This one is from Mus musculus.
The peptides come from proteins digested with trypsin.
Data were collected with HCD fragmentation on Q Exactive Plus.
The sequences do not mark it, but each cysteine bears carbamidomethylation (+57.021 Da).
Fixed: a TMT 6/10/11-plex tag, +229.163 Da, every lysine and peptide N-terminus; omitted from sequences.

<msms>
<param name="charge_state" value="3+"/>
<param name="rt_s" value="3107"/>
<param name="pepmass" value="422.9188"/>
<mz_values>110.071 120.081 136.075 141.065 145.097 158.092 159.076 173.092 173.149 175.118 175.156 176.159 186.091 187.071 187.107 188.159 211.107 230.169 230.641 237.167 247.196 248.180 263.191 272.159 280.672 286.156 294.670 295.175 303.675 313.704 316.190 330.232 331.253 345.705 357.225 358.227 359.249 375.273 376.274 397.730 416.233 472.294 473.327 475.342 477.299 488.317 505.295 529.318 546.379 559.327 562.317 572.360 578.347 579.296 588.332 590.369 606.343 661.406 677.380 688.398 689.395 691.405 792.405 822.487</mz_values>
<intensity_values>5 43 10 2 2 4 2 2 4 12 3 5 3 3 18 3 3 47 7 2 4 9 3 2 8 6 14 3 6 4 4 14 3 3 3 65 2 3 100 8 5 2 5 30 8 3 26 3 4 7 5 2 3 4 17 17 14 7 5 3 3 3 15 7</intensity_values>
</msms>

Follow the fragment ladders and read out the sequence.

A precursor at m/z 422.9188 with charge 3+ means a neutral mass of 1265.735 Da.

Reading from the C-terminal end, the y series starts at water plus a proton (19.018):
y1 376.274: +357.256 = K(+229.16)
y2 475.342: +99.068 = V
y3 590.369: +115.027 = D
y4 661.406: +71.037 = A
MH+ minus the last y ion: 605.34 = an unread stretch

b-ion series, N-terminus onward, starting at 1.007 (a proton):
b1 358.227: +357.220 = Q with the terminal +229.16
b2 505.295: +147.068 = F
b3 606.343: +101.048 = T
b4 677.380: +71.037 = A
b5 792.405: +115.025 = D
Gap between the last b ion and the whole peptide (MH+, less water): 456.33 = a gap that fits K(+229.16) + V (order open)

Answer: the peptide is QFTADVK, with calculated mass 1265.739 Da.

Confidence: 0.99
Identified fragments: 376.274 is y1 | 475.342 is y2 | 590.369 is y3 | 661.406 is y4 | 358.227 is b1 | 505.295 is b2 | 606.343 is b3 | 677.380 is b4 | 792.405 is b5 | 359.249 is y1-NH3 | 572.360 is y3-H2O | 588.332 is b3-H2O | 330.232 is a1 | 477.299 is a2 | 578.347 is a3 | 145.097 is internal-TA-CO | 159.076 is internal-AD-CO | 173.092 is internal-TA | 187.071 is internal-AD | 120.081 is F immonium | 230.169 is whole tag